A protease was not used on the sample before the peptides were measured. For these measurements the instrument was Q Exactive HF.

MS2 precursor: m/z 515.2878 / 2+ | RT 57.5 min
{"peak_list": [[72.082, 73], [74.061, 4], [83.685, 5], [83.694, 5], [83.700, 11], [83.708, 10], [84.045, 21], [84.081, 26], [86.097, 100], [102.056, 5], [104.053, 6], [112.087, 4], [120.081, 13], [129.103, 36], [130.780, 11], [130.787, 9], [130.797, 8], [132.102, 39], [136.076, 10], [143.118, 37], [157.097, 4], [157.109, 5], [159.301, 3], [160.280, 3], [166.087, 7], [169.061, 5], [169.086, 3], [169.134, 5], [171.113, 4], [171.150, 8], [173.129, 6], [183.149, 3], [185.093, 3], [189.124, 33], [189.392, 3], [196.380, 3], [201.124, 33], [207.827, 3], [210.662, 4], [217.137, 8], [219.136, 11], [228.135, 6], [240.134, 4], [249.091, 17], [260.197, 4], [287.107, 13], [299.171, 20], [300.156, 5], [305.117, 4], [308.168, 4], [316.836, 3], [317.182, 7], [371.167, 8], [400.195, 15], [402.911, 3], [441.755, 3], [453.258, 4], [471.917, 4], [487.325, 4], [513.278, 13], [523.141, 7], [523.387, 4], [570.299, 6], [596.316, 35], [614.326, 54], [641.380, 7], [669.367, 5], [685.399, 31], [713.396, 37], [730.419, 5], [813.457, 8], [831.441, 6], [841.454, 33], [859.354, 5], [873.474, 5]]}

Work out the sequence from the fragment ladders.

With m/z 515.2878 and charge 2+, the precursor has a neutral mass of 1028.561 Da.

Start at 19.018 (water plus a proton) and follow the y series from the C-terminus:
y1 132.102: +113.084 = L/I
y2 189.124: +57.022 = G
y3 317.182: +128.058 = Q
y ion 873.474: +556.292 = a stretch of undetermined residues
Delta (MH+ - last y): 156.09 = R

Series: b; read from: N-terminus; start: a proton (1.007):
b ion 400.195: +399.188 = a stretch of undetermined residues
b ion 513.278: +113.083 = L/I
b ion 614.326: +101.048 = T
b ion 713.396: +99.070 = V
b ion 841.454: +128.058 = Q
End of the b ladder to MH+ - H2O: 170.10 = a gap that fits A + V, or G + L/I (order open)

Given the precursor mass, the b ion at 400.195 and the y ion at 873.474 break bonds that are 243.09 apart: a gap that fits D + Q, or E + N, or G + W (order open)

Result: R<243.09>LTVQGL, incomplete where a mass is shown. I and L are not distinguished.

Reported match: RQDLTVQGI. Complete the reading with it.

The gap of 243.09 is QD, calculated 243.086.
Peptide mass: 1028.561 Da (calculated).

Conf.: very strong, 99%
Assigned peaks: 132.102 is y1; 189.124 is y2; 317.182 is y3; 873.474 is y8; 400.195 is b3; 513.278 is b4; 614.326 is b5; 713.396 is b6; 841.454 is b7; 171.113 is y2-H2O; 299.171 is y3-H2O; 300.156 is y3-NH3; 596.316 is b5-H2O; 685.399 is a6; 813.457 is a7; 173.129 is TV-CO internal; 201.124 is TV internal; 228.135 is VQ internal; 72.082 is Imm-V; 74.061 is Imm-T; 84.045 is Imm-Q-NH3; 86.097 is Imm-L/I; 112.087 is Imm-R-NH3